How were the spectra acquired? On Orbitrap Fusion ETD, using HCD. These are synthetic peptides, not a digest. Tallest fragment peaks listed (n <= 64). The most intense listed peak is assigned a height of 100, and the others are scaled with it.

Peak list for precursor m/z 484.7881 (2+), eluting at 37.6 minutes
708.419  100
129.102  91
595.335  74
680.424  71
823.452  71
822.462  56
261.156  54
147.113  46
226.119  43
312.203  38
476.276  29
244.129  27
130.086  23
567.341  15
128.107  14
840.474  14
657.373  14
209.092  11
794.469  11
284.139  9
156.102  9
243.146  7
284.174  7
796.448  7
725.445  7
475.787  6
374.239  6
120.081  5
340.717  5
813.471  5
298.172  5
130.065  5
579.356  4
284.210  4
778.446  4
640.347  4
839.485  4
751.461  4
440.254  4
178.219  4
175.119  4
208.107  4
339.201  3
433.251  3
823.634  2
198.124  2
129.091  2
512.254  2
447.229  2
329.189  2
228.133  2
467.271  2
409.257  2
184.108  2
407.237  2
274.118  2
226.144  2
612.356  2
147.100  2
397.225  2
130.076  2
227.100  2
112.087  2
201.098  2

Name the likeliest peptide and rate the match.
[Acetyl]-IRPWINK - 85%

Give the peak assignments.
112.087 imm. R-NH3, 128.107 a1+, 129.102 y1-H2O+, 130.086 y1-NH3+, 147.113 y1+, 156.102 b1+, 228.133 internal IN, 243.146 y2-H2O+, 244.129 y2-NH3+, 261.156 y2+, 284.139 internal PW, 284.210 a2+, 298.172 b4++, 312.203 b2+, 329.189 y5++, 374.239 y3+, 397.225 internal PWI, 407.237 y6++, 409.257 b3+, 475.787 p-H2O++, 476.276 p-NH3++, 567.341 a4+, 595.335 b4+, 640.347 y5-NH3+, 657.373 y5+, 680.424 a5+, 708.419 b5+, 794.469 a6+, 796.448 y6-NH3+, 813.471 y6+, 822.462 b6+

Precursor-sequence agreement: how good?
Calculated m/z: 484.7874; error: +1.4 ppm.

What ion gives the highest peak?
m/z 708.419, ion b5+, the first 5 residues (IRPWI), charge 1+.